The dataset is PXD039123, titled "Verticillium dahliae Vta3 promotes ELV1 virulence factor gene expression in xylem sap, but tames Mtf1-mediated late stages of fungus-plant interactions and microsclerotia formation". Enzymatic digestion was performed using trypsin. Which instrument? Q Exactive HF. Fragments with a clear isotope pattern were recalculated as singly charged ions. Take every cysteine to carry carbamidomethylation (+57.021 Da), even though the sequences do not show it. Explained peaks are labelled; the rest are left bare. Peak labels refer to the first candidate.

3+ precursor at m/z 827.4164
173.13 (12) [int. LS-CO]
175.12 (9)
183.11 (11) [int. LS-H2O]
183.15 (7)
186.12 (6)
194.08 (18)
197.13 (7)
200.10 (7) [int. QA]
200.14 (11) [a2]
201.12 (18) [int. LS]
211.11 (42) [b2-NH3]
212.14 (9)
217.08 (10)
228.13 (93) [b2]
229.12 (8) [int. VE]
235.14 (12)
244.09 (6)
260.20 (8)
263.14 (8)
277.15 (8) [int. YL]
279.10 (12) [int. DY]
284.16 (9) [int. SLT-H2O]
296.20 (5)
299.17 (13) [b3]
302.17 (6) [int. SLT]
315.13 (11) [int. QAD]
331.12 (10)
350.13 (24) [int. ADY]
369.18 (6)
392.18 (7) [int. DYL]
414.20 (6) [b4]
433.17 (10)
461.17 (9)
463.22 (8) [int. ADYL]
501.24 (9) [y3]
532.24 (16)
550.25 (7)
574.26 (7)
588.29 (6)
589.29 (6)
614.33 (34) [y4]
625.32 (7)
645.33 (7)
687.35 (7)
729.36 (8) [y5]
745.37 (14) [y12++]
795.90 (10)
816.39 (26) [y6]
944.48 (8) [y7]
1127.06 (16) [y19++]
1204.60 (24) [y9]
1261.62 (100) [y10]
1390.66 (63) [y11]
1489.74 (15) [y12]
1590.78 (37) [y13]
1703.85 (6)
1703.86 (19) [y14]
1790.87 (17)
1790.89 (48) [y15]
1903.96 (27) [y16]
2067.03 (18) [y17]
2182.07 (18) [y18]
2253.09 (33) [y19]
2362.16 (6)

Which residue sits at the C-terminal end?
It is tyrosine (Y).

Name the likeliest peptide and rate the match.
VQADYLSLTVEGPYKSDIYRY (confidence 99%)

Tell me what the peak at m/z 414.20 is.
The peak at m/z 414.20 is assigned to b4, which represents the first 4 residues (VQAD), charge 1+.